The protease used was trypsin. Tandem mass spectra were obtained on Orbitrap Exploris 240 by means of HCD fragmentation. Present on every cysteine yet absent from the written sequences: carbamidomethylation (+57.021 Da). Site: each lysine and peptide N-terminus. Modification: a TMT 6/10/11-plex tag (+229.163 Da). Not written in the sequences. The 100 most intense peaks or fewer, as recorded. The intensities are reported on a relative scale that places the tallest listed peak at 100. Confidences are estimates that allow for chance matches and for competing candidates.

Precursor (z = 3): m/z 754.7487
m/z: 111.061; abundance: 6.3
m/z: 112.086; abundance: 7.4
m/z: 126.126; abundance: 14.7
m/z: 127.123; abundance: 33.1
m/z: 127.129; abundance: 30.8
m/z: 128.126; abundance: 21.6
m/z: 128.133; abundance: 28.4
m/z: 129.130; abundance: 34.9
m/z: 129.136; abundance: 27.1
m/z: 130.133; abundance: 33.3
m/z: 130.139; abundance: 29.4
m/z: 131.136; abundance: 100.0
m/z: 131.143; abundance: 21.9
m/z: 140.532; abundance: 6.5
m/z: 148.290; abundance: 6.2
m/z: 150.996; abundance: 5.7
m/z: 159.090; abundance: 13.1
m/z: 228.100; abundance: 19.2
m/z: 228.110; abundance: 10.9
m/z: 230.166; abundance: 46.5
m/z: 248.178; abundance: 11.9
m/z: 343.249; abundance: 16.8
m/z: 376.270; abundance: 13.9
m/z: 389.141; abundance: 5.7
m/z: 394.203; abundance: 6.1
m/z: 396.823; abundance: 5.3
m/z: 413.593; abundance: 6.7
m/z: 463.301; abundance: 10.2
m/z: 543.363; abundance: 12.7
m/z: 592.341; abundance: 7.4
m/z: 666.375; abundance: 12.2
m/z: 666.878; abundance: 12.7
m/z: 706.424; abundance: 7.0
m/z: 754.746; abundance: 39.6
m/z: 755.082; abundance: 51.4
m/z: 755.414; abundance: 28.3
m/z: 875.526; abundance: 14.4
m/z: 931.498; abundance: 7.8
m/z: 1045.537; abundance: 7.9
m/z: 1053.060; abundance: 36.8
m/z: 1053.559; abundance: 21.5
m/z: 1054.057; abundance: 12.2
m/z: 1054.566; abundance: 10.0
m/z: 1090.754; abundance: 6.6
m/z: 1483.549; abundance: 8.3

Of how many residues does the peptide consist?
15 residues long.

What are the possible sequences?
1. LLSWSDNWRGIIESK (confidence 0.99)

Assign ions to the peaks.
imm R-NH3 = 112.086; tag reporter = 126.126; tag reporter = 127.123; tag reporter = 127.129; tag reporter = 128.126; tag reporter = 128.133; tag reporter = 129.130; tag reporter = 129.136; tag reporter = 130.133; tag reporter = 130.139; tag reporter = 131.136; tag reporter = 131.143; imm W = 159.090; whole tag = 230.166; b1 = 343.249; y1 = 376.270; WSD internal = 389.141; y2 = 463.301; b3 = 543.363; y3 = 592.341; y9 2+ = 666.375; y9 2+ 13C = 666.878; precursor 3+ = 754.746; precursor 3+ 13C = 755.082; precursor 3+ 13C2 = 755.414; y6 = 875.526; b6 = 931.498; b7 = 1045.537